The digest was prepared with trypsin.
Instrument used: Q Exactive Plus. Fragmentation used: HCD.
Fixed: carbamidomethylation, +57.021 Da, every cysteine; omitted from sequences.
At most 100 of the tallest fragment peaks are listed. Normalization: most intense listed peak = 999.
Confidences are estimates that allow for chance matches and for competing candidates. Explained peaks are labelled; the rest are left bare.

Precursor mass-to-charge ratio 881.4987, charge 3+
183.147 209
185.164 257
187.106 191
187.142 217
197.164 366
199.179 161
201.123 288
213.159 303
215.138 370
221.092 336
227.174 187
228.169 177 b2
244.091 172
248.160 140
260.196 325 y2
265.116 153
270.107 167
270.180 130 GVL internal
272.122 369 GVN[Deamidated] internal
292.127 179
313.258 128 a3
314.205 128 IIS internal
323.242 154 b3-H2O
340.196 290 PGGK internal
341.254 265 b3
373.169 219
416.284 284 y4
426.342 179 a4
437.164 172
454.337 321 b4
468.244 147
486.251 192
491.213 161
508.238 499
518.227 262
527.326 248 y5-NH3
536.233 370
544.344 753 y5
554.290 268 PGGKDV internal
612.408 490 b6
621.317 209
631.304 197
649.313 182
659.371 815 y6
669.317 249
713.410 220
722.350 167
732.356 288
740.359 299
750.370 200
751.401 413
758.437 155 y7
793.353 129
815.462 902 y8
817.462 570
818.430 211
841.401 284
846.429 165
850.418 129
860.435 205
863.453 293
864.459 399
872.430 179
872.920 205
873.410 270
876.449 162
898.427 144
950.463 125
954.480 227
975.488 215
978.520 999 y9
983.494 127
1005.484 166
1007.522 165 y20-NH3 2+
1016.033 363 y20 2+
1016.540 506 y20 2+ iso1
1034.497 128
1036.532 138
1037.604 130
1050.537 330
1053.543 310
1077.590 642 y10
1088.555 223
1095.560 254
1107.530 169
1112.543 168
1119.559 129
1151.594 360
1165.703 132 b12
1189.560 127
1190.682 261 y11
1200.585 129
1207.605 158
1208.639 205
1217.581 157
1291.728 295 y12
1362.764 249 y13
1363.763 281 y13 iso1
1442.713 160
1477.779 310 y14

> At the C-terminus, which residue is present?
Lysine, i.e. K.

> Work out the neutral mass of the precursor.
2641.474 Da, obtained as 3 × (m/z − 1.00728).

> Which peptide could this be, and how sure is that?
KVIISAPGGKDVDATIVYGVN[Deamidated]QGVLK
Conf.: 98%
Other possibilities: -

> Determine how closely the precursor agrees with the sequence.
The theoretical m/z is 881.4970, which gives an error of +2.0 ppm.